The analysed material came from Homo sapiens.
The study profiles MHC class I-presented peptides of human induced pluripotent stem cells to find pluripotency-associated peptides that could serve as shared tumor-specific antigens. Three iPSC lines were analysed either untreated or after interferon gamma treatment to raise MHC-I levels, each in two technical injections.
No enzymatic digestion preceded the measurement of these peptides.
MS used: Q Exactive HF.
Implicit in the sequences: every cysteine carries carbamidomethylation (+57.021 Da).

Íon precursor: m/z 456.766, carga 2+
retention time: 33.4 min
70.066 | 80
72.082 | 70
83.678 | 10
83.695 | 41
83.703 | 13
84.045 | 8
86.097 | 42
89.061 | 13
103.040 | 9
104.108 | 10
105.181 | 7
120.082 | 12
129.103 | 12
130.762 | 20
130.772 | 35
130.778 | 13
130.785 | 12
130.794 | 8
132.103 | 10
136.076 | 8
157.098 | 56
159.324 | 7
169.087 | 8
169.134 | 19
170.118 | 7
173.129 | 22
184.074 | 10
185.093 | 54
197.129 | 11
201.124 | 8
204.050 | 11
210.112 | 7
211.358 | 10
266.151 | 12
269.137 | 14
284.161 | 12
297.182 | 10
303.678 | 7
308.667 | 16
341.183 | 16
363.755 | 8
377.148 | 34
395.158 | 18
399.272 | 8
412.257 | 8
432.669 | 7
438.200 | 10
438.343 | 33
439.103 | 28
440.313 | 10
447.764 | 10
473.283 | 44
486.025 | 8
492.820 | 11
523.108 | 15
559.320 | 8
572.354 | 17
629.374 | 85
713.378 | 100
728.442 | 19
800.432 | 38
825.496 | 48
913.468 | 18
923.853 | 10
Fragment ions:
mz,ion
132.103,y1 +L
473.283,y4 +GQR
572.354,y5 +V
629.374,y6 +G
728.442,y7 +V
825.496,y8 +P
185.093,b2 +SP
284.161,b3 +V
341.183,b4 +G
266.151,b3-H2O
157.098,a2
447.764,p-H2O^2
169.134,int PV-CO
197.129,int PV
70.066,P immonium
72.082,V immonium
84.045,Q-NH3 immonium
86.097,L/I immonium
Leading candidate: SPVGVGQRL [0.99]
Molecular formula: C39H69N13O12 | Share of listed intensity explained: 45% | Protein match: Transcription factor SOX-3 (SOX3, P41225) | Protein positions: 250-258 | Organism: Homo sapiens